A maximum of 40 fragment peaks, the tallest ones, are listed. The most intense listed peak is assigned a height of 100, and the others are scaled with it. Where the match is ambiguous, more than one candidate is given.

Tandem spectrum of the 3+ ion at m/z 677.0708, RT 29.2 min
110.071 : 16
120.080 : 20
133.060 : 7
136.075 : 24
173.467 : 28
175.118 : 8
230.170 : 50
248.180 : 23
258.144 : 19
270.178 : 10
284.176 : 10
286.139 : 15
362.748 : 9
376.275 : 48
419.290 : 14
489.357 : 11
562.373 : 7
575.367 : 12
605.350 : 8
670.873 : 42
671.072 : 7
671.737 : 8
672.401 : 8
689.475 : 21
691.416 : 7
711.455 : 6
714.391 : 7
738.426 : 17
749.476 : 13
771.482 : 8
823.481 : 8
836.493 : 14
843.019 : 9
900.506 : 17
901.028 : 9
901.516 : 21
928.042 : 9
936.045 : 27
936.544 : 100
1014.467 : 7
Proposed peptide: (+229.16)-QMK(+229.16)PLFDSLIK(+229.16) with a sodium ion in place of a proton (+21.982 Da) (unlocalised) (90%)
Annotated peaks:
ion	m/z
Imm-F	120.08
tag ion	230.17
y1	376.28
y2	489.36
b7^2	670.87
prec-H2O^3	671.07
y4	689.48
b8^2	714.39
y10^2	836.49

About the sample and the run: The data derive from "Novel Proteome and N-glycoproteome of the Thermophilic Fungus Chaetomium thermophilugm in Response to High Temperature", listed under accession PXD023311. The sample comes from Thermochaetoides thermophila. The sample: strain: CGMCC 3.17990; material: mycelium; medium: CCM medium; time: 3 days growth; temperature: 30, 50 and 55 °C mixed in one TMT set; fraction: 9. Protein cleavage by trypsin. The spectra come from Q Exactive Plus, and fragmentation was by HCD.